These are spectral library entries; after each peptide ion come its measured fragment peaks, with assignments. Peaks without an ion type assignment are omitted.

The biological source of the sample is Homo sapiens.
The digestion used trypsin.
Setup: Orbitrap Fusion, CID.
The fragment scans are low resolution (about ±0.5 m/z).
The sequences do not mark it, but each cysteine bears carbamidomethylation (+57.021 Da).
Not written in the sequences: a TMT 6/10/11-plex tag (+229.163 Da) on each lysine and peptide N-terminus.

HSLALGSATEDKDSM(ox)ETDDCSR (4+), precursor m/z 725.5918
284.3 : 7 = b3++ / 376.5 : 24 = b5++ / 448.5 : 14 = b7++ / 484.0 : 13 = b8++ / 534.6 : 22 = b9++ / 567.4 : 10 = b3 / 599.1 : 21 = b10++ / 638.4 : 40 = b4 /
639.5 : 14 = b4 13C / 652.1 : 9 = y5 / 656.7 : 13 = b11++ / 669.1 : 8 = y15+++ / 716.9 : 100 = b16+++ or y17+++ / 751.3 : 13 = b5 / 753.2 : 13 = y6 / 795.3 : 11 = y11++ /
808.4 : 7 = b6 / 835.3 : 8 = b12++ / 882.1 : 10 = y7 / 916.9 : 28 = y13++ / 967.1 : 47 = y14++ / 1003.1 : 24 = y15++ / 1046.9 : 12 = y16++ / 1075.0 : 45 = y17++
Probability correct: 0.99

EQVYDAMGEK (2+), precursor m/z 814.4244
331.3 : 5 = a1 / 359.2 : 14 = b1 or y1-NH3 / 376.3 : 20 = y1 / 459.3 : 3 = a2 / 487.3 : 28 = b2 / 505.4 : 4 = y2 / 558.3 : 11 = a3 / 562.3 : 22 = y3 /
586.3 : 18 = b3 / 587.3 : 4 = b3 13C / 693.3 : 13 = y4 / 721.4 : 5 = a4 / 746.2 : 4 = y5-H2O / 749.3 : 18 = b4 / 764.3 : 97 = y5 / 765.5 : 15 = y5 13C /
805.5 : 37 = parent-H2O++ / 864.5 : 100 = b5 / 879.3 : 21 = y6 / 935.2 : 17 = b6 / 1042.2 : 29 = y7 / 1043.2 : 6 = y7 13C / 1141.2 : 17 = y8 / 1252.3 : 20 = b9 /
1253.3 : 6 = b9 13C / 1269.4 : 12 = y9 / 1270.3 : 7 = y9 13C
Probability correct: 0.99

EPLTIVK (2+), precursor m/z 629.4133
331.3 : 18 = a1 / 359.2 : 50 = b1 / 376.3 : 45 = y1 / 377.3 : 10 = y1 13C / 475.4 : 16 = y2 / 588.4 : 13 = y3 / 620.5 : 49 = parent-H2O++ / 670.4 : 26 = b4 /
689.5 : 12 = y4 / 755.5 : 9 = a5 / 899.6 : 100 = y6
Probability correct: 0.95

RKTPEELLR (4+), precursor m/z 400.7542
175.0 : 27 = y1 / 288.2 : 23 = y2 / 357.8 : 96 = b5+++ / 386.2 : 52 = b1 / 396.3 : 59 = parent-H2O++++ / 429.2 : 16 = y7++ / 438.4 : 70 = b7+++ / 476.2 : 100 = b8+++ /
530.3 : 44 = y4 / 531.4 : 11 = y4 13C / 756.3 : 14 = y6
Probability correct: 0.95